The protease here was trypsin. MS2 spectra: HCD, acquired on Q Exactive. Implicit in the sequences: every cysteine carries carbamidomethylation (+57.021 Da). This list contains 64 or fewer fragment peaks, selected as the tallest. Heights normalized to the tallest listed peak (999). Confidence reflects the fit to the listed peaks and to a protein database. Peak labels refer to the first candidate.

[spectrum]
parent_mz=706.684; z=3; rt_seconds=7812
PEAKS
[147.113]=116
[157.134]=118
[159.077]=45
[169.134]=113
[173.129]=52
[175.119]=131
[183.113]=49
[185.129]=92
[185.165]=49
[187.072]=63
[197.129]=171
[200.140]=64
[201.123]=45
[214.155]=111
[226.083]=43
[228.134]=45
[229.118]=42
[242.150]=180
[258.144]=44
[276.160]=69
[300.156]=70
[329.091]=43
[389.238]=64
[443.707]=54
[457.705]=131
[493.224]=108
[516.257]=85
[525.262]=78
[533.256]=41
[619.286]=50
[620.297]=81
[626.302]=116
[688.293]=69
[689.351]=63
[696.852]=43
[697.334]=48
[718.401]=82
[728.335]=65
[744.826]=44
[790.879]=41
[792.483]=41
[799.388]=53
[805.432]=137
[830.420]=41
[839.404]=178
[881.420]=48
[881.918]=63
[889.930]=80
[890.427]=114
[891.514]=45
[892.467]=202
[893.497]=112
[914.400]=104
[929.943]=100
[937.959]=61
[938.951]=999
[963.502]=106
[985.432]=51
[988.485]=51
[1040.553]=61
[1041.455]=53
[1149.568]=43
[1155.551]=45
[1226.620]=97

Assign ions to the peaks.
y17^2+ at 938.95 | y8 at 892.47 | b3 at 242.15 | int VP at 197.13 | y7 at 805.43 | y17^3+ at 626.30 | y1 at 147.11 | y16^2+ at 890.43 | int VP-28 at 169.13 | a3 at 214.16 | y9 at 963.50 | y17-18^2+ at 929.94 | int PFRD at 516.26 | y6 at 718.40 | y2 at 276.16 | int PFRDPD at 728.34 | y3 at 389.24 | int GE at 187.07 | y16-17^2+ at 881.92 | y18^2+ at 988.49 | y16-18^2+ at 881.42 | b11 at 1155.55 | int AS at 159.08 | y2-18 at 258.14 | y11 at 1149.57

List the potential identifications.
AAVPFRDPDGEASSSEILEK
Match confidence: very high
Runners-up: none close